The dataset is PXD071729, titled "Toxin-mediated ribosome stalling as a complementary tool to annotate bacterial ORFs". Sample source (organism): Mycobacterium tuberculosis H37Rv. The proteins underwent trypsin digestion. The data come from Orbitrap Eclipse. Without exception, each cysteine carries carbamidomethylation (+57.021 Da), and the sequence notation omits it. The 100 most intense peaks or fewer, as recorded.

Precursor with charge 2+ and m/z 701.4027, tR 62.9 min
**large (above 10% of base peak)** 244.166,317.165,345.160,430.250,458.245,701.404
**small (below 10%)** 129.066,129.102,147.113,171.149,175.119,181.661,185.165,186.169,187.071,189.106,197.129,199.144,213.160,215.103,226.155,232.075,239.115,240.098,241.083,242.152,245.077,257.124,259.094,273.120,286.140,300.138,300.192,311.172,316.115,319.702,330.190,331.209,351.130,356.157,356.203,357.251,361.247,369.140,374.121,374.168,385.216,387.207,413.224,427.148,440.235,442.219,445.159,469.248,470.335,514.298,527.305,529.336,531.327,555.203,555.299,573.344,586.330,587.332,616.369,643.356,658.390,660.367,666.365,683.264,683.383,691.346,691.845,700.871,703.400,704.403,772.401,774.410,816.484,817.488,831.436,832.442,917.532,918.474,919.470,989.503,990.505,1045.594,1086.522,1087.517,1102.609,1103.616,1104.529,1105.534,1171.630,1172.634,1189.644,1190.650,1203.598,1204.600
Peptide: VISGQTLSSPATLK (99%)
Modified residues: none | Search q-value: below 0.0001 | Taxon: Mycobacterium tuberculosis | Order not fixed by the main ion series: V1-I2, P10-A11, T12-L13
Interpreted peaks: 701.404: precursor++; 1189.644: y(12); 185.165: a(2); 917.532: y(9); 703.400: y(7); 1190.650: y(12) iso1; 529.336: y(5); 816.484: y(8); 213.160: b(2); 1102.609: y(11); 616.369: y(6); 147.113: y(1); 129.102: y(1)-H2O; 643.356: y(13)-NH3++; 704.403: y(7) iso1; 817.488: y(8) iso1; 1103.616: y(11) iso1; 1172.634: y(12)-H2O iso1; 1171.630: y(12)-H2O; 1045.594: y(10); 514.298: y(10)-H2O++; 300.192: b(3); 186.169: a(2) iso1; 361.247: y(3)
Probable co-eluting peptide: VVVDASGNESIGVR/2 at m/z 701.37, with 175.119: y(1); 199.144: b(2); 331.209: y(3); 531.327: y(5); 660.367: y(6); 774.410: y(7); 831.436: y(8); 989.503: y(10); 1104.529: y(11); 1203.598: y(12)